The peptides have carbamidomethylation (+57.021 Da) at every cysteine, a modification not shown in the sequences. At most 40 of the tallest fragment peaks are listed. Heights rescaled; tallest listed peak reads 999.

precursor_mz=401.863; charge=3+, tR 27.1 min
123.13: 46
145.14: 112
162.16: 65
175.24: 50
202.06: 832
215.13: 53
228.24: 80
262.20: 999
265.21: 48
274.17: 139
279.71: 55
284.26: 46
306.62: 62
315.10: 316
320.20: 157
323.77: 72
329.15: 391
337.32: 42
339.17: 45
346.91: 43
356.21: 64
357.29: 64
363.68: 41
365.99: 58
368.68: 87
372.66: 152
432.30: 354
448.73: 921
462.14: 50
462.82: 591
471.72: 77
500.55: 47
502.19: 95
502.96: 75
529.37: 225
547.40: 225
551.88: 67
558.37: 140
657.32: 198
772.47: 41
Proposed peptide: THGFDVDGISR
ID confidence: 98%
Mods: none
Chemical formula: C51H78N16O18
Calculated mass: 1202.5680 Da
Matched intensity: 56%
Bonds covered: 6 of 10
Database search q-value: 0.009
Protein: Lipoprotein (MXAN_0962, Q1DDQ0)
Position in protein: 936-946
Precursor neutral mass: 1202.567 Da
Residues whose order the peaks leave open: H2-D5, G8-I9
Ion assignments: y1 175.24, y2 262.20, y5-18^2+ 265.21, y5^2+ 274.17, b5^2+ 279.71, b6-18^2+ 320.20, y6^2+ 323.77, b6^2+ 329.15, y3-18 357.29, y7-17^2+ or y7-18^2+ 372.66, y4 432.30, b9-18^2+ 462.82, b9^2+ 471.72, y5-18 529.37, y5 547.40, y10^2+ 551.88, b5 558.37, b6 657.32, b7 772.47

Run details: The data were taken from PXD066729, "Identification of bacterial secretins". For digestion, trypsin was used. Fragment spectra were generated by CID and measured on LTQ Orbitrap Elite. Expect fragment mass errors of up to 0.5 m/z.